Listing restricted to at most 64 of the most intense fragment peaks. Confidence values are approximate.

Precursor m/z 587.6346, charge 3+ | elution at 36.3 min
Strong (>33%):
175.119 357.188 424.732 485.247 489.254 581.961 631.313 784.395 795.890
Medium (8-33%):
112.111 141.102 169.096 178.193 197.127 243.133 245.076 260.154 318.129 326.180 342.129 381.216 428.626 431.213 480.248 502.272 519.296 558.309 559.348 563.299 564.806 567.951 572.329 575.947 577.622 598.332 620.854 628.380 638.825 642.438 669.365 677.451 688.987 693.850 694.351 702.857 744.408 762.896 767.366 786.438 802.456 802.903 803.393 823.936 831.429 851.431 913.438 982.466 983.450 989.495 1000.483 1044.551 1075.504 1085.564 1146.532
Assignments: no ion series assigned
Top hit: none found

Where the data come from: Sample source (organism): Mus musculus. RIPA lysates, acetone precipitation, reduction/alkylation, light/heavy formaldehyde dimethylation, 1:1 mixing, trypsin digestion, polyglycerol-aldehyde negative selection of N-terminal peptides (TAILS), SDB-RPS desalting, fractionation, LC-MS/MS on LTQ-Orbitrap. Conditions of this sample: strain: C57BL/6; material: primary cortical neurons (embryonic, 7 days in vitro); medium: neurobasal medium with B27; extract: N-terminal peptide enrichment (TAILS); fraction: fraction 2. Protein cleavage by trypsin. The mass spectrometer used was LTQ Orbitrap, with HCD as the fragmentation method.